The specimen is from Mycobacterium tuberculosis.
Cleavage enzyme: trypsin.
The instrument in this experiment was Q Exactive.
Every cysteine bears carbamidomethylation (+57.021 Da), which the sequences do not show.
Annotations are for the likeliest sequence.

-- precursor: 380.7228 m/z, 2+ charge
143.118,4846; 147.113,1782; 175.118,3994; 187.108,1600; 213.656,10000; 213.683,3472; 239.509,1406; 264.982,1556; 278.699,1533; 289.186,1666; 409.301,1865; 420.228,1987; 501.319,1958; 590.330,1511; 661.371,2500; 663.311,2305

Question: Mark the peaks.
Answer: 143.118 [a2]; 147.113 [y1]; 289.186 [y3]; 420.228 [y4]; 590.330 [y6]; 661.371 [y7]

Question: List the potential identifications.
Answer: VAGIMAAK (near certain, 99%)

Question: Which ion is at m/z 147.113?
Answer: The peak at m/z 147.113 is assigned to y1, which represents the last residue (K), charge 1+.